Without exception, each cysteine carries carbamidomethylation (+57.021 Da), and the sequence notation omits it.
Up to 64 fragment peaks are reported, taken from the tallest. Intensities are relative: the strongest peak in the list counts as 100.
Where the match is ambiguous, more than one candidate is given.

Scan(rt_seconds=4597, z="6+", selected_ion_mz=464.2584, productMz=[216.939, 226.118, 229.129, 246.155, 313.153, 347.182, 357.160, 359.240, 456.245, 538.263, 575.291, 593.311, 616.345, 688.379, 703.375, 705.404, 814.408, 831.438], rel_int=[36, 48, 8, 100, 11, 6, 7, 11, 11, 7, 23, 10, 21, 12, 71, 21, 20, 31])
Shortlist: {"QVHINIVEIKSPDLDAHLVGENIAR": "about even"}
Observed mass: 2779.507 Da
Annotation: 246.155 -> y2 +AR; 359.240 -> y3 +I; 705.404 -> b6; 229.129 -> y2-NH3; 347.182 -> b3-H2O; 575.291 -> b5-NH3; 688.379 -> b6-NH3; 456.245 -> int(NIVE)

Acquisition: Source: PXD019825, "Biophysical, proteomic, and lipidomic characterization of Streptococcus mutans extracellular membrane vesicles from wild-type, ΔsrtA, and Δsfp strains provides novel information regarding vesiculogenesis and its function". In terms of species, the sample is from Streptococcus mutans serotype C. Proteolysis was carried out with trypsin. Data were collected on Q Exactive HF.